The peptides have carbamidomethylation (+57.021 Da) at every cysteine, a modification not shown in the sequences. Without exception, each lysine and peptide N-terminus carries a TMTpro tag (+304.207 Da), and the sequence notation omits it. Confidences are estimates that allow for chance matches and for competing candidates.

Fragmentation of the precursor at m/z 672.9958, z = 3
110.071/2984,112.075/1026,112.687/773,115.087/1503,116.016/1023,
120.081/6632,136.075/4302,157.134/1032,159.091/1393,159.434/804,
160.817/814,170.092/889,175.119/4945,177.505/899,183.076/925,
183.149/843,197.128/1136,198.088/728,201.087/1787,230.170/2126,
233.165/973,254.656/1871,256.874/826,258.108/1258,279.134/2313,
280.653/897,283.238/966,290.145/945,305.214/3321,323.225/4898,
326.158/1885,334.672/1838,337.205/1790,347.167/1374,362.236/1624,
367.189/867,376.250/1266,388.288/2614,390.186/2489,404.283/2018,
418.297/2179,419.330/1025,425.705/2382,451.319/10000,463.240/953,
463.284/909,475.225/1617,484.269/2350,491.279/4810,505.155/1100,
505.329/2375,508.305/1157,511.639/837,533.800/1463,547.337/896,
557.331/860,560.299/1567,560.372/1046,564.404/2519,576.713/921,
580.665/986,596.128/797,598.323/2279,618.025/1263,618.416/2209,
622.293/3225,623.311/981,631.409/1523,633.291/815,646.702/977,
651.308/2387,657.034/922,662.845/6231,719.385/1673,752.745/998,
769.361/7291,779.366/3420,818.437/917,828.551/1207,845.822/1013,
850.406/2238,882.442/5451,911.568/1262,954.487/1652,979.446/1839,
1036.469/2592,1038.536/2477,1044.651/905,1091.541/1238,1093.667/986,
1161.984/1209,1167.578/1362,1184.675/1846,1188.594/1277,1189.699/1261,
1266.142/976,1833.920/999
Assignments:
m/z 175.119: y1
m/z 290.145: y2
m/z 347.167: y3
m/z 475.225: y4
m/z 622.293: y5
m/z 769.361: y6
m/z 882.442: y7
m/z 1038.536: y9
m/z 1167.578: y10
m/z 362.236: b1
m/z 491.279: b2
m/z 651.308: b3
m/z 779.366: b4
m/z 850.406: b5
m/z 979.446: b6
m/z 1036.469: b7
m/z 463.284: a2
m/z 623.311: a3
m/z 258.108: int. AEG
m/z 120.081: immonium F
m/z 305.214: whole tag
ID: GECQAEGVLFFQGDR
Estimated confidence: high, 99%
Modifications: only the fixed ones; Molecular formula: C81[13C]7H134N22[15N]2O28S; Calculated mass: 2015.9696 Da; Precursor error: -2.0 ppm; Backbone bonds with an ion: 14 of 14; Organism: Homo sapiens; Observed mass: 2015.966 Da; Residues the ladder does not order: none

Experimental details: Material from Homo sapiens was analysed. The peptides come from proteins digested with trypsin. Instrument used: Orbitrap Exploris 480. Fragmentation used: HCD.